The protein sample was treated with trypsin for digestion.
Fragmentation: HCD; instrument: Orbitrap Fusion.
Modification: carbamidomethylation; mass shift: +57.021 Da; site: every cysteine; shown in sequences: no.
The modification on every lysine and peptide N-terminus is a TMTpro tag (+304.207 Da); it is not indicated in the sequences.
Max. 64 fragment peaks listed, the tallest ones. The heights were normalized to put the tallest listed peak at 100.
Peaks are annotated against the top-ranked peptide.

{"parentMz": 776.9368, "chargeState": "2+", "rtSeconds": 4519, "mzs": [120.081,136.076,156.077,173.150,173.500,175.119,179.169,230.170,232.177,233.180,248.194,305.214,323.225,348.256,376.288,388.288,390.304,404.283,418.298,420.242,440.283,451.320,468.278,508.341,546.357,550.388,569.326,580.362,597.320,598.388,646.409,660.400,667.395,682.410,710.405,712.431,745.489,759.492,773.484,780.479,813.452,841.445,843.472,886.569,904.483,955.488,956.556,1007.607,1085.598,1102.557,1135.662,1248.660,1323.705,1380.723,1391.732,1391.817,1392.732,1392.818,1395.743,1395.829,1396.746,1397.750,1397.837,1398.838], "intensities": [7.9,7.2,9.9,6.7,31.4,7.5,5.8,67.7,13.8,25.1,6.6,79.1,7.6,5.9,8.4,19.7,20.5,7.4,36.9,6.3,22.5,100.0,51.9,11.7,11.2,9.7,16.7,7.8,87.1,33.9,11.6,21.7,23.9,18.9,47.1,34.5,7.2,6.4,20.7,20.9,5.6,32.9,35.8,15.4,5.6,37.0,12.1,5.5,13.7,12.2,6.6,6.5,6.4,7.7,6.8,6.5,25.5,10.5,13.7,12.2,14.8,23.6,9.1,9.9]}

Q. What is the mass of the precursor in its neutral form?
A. 1551.859 Da. Working: subtract the proton mass 1.00728 from the m/z, then multiply by 2.

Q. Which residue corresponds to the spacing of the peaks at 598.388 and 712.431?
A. The residue mass of asparagine (N) is 114.043, which matches the gap of 114.043.

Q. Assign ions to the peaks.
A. 120.081 = imm. F | 136.076 = imm. Y | 305.214 = cleaved tag | 440.283 = a1 | 451.320 = y1 | 468.278 = b1 | 569.326 = a2 | 597.320 = b2 | 598.388 = y2 | 682.410 = a3 | 710.405 = b3 | 712.431 = y3 | 813.452 = a4 | 841.445 = b4 | 843.472 = y4 | 955.488 = b5 | 956.556 = y5 | 1085.598 = y6 | 1102.557 = b6

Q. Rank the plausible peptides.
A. YEIMNFK (99%)